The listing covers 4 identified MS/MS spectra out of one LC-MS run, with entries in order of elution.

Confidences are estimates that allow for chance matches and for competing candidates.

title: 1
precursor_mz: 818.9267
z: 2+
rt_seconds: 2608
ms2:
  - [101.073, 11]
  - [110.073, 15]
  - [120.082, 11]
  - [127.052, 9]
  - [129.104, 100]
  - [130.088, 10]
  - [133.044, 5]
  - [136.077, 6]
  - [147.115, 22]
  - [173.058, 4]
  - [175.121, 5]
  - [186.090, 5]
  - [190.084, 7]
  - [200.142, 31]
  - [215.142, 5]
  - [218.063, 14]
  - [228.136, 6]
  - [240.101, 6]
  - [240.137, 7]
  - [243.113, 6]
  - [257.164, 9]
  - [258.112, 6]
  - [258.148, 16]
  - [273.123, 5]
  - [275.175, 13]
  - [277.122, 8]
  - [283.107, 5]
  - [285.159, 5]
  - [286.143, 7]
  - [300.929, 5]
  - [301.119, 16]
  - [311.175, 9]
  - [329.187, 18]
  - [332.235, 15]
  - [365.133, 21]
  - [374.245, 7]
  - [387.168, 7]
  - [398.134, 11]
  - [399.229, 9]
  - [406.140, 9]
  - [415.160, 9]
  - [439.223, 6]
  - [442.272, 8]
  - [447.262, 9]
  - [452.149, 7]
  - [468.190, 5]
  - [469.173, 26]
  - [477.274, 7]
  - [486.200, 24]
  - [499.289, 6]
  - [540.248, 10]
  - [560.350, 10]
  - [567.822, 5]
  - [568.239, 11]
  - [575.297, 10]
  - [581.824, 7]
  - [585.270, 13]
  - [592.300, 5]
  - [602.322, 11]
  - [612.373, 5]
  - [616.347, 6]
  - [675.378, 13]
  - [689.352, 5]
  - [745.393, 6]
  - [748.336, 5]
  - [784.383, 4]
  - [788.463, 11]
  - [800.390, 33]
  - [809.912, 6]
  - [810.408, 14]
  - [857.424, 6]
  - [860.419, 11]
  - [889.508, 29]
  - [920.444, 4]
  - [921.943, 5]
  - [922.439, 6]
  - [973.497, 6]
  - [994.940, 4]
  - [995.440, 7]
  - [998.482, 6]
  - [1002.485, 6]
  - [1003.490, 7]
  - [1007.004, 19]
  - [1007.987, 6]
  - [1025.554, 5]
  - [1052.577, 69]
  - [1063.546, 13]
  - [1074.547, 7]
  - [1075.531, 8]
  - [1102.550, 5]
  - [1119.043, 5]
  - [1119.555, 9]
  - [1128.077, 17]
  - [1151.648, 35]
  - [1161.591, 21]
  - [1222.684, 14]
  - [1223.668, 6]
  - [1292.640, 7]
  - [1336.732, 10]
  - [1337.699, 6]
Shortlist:
  N(+0.98)GQNAVYTIDIDGKK - very likely, 95%
Molecular formula: C70H113N19O26; Calculated monoisotopic mass: 1635.8104 Da; Cleavages seen: 12 of 14; Source protein: Large ribosomal subunit protein bL25 (rplY, A0AAW9JXA6); Species: Carnobacterium maltaromaticum; Stretches of unproven order: N1-G2, G13-K14
Peak identities: 101.073 is imm(Q), 129.104 is y(1)-H2O, 130.088 is y(1)-NH3, 136.077 is imm(Y), 147.115 is y(1), 173.058 is b(2), 273.123 is a(3), 283.107 is b(3)-H2O, 285.159 is internal-NAV, 286.143 is internal-IDG, 301.119 is b(3), 332.235 is y(3), 387.168 is a(4), 398.134 is b(4)-NH3, 415.160 is b(4), 447.262 is y(4), 468.190 is b(5)-H2O, 469.173 is b(5)-NH3, 477.274 is internal-VYTI, 486.200 is b(5), 560.350 is y(5), 568.239 is b(6)-NH3, 585.270 is b(6), 675.378 is y(6), 748.336 is b(7), 788.463 is y(7), 809.912 is precursor-H2O²⁺, 810.408 is precursor-NH3²⁺, 889.508 is y(8), 1052.577 is y(9), 1151.648 is y(10), 1222.684 is y(11), 1336.732 is y(12)

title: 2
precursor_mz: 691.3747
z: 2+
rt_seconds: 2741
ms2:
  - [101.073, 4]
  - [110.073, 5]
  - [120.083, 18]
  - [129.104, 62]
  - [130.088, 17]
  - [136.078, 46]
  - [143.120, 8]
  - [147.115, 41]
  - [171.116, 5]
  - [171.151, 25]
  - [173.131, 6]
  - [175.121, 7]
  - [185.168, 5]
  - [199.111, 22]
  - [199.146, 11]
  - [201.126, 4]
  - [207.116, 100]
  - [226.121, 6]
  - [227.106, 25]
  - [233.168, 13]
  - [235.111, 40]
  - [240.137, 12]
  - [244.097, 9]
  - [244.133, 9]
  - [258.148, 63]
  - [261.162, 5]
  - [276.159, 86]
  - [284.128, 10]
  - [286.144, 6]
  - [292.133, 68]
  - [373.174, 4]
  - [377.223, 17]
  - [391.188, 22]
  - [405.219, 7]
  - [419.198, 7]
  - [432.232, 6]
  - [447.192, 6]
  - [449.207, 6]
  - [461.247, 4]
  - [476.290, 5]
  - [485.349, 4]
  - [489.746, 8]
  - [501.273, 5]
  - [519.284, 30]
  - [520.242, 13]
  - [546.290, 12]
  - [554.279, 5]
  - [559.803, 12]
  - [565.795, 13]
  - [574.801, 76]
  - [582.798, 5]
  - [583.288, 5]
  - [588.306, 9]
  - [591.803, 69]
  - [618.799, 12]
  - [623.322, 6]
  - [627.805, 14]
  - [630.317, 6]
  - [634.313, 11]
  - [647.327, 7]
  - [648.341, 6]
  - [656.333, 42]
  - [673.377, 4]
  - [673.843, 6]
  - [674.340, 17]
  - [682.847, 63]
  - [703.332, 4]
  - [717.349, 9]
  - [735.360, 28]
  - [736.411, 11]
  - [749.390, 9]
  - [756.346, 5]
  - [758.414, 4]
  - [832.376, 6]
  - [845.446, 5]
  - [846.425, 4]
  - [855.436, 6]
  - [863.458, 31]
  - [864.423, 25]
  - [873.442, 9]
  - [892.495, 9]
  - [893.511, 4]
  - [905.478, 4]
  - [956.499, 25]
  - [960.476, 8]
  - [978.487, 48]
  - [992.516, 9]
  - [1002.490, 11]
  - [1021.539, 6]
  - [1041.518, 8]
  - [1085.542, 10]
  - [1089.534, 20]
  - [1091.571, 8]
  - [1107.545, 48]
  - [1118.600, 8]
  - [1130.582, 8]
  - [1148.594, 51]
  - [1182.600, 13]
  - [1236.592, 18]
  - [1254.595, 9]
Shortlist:
  VVPEGYLM(+15.99)TVTR selected as M+1 - very likely, 85%
Molecular formula: C61H101N15O19S; Calculated monoisotopic mass: 1379.7119 Da; Cleavages seen: 7 of 11; Stretches of unproven order: G5-Y6, T9-T11
Peak identities: 136.078 is imm(Y), 171.151 is a(2), 175.121 is y(1), 199.146 is b(2), 476.290 is y(4), 559.803 is y(10)-CH4SO²⁺, 582.798 is y(10)-H2O²⁺, 583.288 is y(10)-NH3²⁺, 591.803 is y(10)²⁺, 623.322 is y(5), 736.411 is y(6), 758.414 is b(7), 892.495 is y(8)-CH4SO, 956.499 is y(8), 1021.539 is y(9)-CH4SO, 1085.542 is y(9), 1118.600 is y(10)-CH4SO, 1182.600 is y(10)

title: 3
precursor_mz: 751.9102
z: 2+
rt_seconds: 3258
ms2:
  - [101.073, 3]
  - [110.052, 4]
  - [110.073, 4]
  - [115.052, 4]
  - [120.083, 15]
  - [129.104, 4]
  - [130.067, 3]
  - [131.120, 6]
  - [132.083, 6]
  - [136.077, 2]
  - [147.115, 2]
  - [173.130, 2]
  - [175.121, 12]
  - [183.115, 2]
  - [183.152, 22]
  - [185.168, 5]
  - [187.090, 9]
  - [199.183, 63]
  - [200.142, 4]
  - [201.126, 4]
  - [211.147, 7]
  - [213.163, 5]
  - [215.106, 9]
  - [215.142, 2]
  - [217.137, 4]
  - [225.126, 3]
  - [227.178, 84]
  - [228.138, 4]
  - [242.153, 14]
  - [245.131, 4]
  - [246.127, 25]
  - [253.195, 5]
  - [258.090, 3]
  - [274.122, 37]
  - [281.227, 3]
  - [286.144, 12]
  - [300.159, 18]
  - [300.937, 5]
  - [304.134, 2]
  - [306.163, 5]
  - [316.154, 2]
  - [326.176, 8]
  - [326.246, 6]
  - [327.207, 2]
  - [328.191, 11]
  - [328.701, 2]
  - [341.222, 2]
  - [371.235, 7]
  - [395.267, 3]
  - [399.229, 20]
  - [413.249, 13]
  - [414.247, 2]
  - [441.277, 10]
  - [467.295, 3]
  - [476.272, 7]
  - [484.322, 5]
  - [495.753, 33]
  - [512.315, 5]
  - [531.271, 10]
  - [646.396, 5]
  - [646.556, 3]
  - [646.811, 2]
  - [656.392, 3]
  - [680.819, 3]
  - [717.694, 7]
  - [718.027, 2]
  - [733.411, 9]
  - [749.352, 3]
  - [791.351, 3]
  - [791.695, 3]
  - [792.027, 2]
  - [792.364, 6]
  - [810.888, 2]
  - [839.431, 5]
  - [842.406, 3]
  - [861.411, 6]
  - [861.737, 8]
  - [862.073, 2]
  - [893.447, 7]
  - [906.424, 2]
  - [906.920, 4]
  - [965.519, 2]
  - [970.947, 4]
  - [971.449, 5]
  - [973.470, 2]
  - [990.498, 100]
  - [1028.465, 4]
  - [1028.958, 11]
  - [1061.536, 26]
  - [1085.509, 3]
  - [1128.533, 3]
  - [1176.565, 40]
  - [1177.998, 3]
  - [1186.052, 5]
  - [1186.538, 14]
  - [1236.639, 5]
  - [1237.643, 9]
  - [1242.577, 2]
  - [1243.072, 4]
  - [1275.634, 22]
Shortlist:
  ILVDAPC(+57.02)SGLGLMR selected as M+1 - near certain, 99%
Molecular formula: C64H112N18O19S2; Calculated monoisotopic mass: 1500.7793 Da; Cleavages seen: 9 of 13; Stretches of unproven order: S8-L10, G11-L12
Peak identities: 175.121 is y(1), 185.168 is internal-LV-CO, 199.183 is a(2), 213.163 is internal-LV, 215.106 is internal-VD, 227.178 is b(2), 228.138 is internal-GLG, 286.144 is internal-VDA, 306.163 is y(2), 326.246 is b(3), 328.191 is internal-LVD, 341.222 is internal-GLGL, 399.229 is internal-LVDA, 441.277 is b(4), 476.272 is y(4), 484.322 is a(5), 495.753 is y(9)²⁺, 512.315 is b(5), 531.271 is y(10)²⁺, 733.411 is y(7), 893.447 is y(8), 973.470 is y(9)-NH3, 990.498 is y(9), 1061.536 is y(10), 1176.565 is y(11), 1275.634 is y(12)

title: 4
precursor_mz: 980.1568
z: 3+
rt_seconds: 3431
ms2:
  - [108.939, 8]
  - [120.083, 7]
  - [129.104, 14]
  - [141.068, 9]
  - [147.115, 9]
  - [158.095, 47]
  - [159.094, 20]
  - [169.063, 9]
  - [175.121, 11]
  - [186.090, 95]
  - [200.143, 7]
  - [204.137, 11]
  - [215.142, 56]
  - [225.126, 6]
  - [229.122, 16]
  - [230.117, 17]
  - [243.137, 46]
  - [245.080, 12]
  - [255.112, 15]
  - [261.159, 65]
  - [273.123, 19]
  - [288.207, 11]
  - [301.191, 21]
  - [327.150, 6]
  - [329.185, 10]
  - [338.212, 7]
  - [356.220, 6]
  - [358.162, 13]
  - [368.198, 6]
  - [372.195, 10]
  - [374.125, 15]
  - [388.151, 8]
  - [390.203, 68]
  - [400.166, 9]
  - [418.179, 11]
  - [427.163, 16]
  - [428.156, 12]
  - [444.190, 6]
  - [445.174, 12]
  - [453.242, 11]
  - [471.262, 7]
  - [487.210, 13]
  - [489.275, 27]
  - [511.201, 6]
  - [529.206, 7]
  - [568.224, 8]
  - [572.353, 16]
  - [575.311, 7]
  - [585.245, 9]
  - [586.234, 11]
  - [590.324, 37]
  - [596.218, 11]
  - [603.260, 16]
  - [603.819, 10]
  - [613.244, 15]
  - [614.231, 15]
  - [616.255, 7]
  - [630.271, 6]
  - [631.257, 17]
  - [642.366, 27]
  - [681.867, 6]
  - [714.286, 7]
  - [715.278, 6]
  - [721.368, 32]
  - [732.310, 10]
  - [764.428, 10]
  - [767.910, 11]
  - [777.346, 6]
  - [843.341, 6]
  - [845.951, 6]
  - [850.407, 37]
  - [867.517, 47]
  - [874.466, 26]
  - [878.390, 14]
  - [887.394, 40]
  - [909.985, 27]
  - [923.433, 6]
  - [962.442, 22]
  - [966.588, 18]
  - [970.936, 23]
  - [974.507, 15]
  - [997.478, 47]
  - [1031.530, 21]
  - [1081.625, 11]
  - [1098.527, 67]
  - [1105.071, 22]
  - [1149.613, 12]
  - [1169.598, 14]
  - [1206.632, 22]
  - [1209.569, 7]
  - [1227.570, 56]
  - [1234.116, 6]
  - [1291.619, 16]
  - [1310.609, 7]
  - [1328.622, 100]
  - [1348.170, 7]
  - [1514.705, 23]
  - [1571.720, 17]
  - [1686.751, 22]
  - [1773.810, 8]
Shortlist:
  EIIDEEFNEAGYGEFLDVPKPQEIR selected as M+1 - near certain, 99%
Molecular formula: C132H197N31O45; Calculated monoisotopic mass: 2936.4080 Da; Cleavages seen: 16 of 24; Source protein: ATP-dependent Clp protease ATP-binding subunit ClpX (clpX, A0AAW9K002); Species: Carnobacterium maltaromaticum; Stretches of unproven order: E1-I2, G13-D17, P19-K20, P21-E23
Peak identities: 120.083 is imm(F), 158.095 is y(1)-NH3, 175.121 is y(1), 215.142 is a(2), 225.126 is b(2)-H2O, 243.137 is b(2), 288.207 is y(2), 338.212 is b(3)-H2O, 356.220 is b(3), 374.125 is internal-DEE, 453.242 is b(4)-H2O, 487.210 is internal-IDEE, 642.366 is y(5), 764.428 is y(13)²⁺, 845.951 is y(14)²⁺, 867.517 is y(7), 874.466 is y(15)²⁺, 909.985 is y(16)²⁺, 966.588 is y(8), 974.507 is y(17)²⁺, 1031.530 is y(18)²⁺, 1105.071 is y(19)²⁺, 1169.598 is y(20)²⁺, 1234.116 is y(21)²⁺, 1291.619 is y(22)²⁺, 1348.170 is y(23)²⁺

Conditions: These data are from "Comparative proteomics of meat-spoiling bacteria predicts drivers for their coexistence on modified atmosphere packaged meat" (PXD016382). Proteins were subjected to digestion with trypsin. Recorded with HCD fragmentation (instrument: Q Exactive HF-X).